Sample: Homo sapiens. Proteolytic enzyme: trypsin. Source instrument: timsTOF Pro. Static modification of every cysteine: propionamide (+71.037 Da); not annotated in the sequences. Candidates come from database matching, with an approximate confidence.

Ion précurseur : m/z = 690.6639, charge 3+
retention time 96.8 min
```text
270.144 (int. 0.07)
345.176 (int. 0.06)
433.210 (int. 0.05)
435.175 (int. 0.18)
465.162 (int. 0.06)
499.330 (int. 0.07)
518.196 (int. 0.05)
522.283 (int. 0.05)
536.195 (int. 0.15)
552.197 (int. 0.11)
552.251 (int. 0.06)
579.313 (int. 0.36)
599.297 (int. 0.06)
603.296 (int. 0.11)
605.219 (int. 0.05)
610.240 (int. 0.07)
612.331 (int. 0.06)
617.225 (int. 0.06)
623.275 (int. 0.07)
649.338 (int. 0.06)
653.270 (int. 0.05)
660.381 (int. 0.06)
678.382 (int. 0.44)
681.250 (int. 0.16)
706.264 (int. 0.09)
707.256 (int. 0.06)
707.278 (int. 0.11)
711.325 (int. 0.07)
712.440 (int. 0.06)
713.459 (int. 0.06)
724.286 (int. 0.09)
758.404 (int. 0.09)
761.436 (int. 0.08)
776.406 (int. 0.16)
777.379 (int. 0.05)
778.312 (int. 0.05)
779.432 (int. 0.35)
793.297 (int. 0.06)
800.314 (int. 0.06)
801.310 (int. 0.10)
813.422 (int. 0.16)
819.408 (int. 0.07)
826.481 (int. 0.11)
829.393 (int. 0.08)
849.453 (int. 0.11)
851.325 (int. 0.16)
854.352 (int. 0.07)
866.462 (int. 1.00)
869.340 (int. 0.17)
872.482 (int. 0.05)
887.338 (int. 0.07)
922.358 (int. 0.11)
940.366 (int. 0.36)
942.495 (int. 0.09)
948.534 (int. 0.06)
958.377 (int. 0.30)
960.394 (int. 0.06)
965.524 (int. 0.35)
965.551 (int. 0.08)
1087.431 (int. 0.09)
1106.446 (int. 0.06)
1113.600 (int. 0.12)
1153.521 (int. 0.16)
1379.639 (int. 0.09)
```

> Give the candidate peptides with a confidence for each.
YADDSFTSAFVSTVGIDFK
Certainty: 99%

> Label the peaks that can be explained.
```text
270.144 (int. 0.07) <?>
345.176 (int. 0.06) <int. STVG>
433.210 (int. 0.05) <int. GIDF>
435.175 (int. 0.18) <?>
465.162 (int. 0.06) <b4>
499.330 (int. 0.07) <?>
518.196 (int. 0.05) <?>
522.283 (int. 0.05) <?>
536.195 (int. 0.15) <?>
552.197 (int. 0.11) <b5>
552.251 (int. 0.06) <?>
579.313 (int. 0.36) <y5>
599.297 (int. 0.06) <?>
603.296 (int. 0.11) <?>
605.219 (int. 0.05) <?>
610.240 (int. 0.07) <?>
612.331 (int. 0.06) <?>
617.225 (int. 0.06) <?>
623.275 (int. 0.07) <?>
649.338 (int. 0.06) <?>
653.270 (int. 0.05) <?>
660.381 (int. 0.06) <y6-H2O>
678.382 (int. 0.44) <y6>
681.250 (int. 0.16) <b6-H2O>
706.264 (int. 0.09) <?>
707.256 (int. 0.06) <?>
707.278 (int. 0.11) <?>
711.325 (int. 0.07) <?>
712.440 (int. 0.06) <?>
713.459 (int. 0.06) <?>
724.286 (int. 0.09) <?>
758.404 (int. 0.09) <?>
761.436 (int. 0.08) <?>
776.406 (int. 0.16) <?>
777.379 (int. 0.05) <?>
778.312 (int. 0.05) <?>
779.432 (int. 0.35) <y7>
793.297 (int. 0.06) <?>
800.314 (int. 0.06) <b7>
801.310 (int. 0.10) <?>
813.422 (int. 0.16) <?>
819.408 (int. 0.07) <?>
826.481 (int. 0.11) <?>
829.393 (int. 0.08) <?>
849.453 (int. 0.11) <?>
851.325 (int. 0.16) <?>
854.352 (int. 0.07) <?>
866.462 (int. 1.00) <y8>
869.340 (int. 0.17) <b8-H2O>
872.482 (int. 0.05) <?>
887.338 (int. 0.07) <b8>
922.358 (int. 0.11) <?>
940.366 (int. 0.36) <b9-H2O>
942.495 (int. 0.09) <?>
948.534 (int. 0.06) <?>
958.377 (int. 0.30) <b9>
960.394 (int. 0.06) <?>
965.524 (int. 0.35) <y9>
965.551 (int. 0.08) <?>
1087.431 (int. 0.09) <b10-H2O>
1106.446 (int. 0.06) <?>
1113.600 (int. 0.12) <?>
1153.521 (int. 0.16) <?>
1379.639 (int. 0.09) <?>
```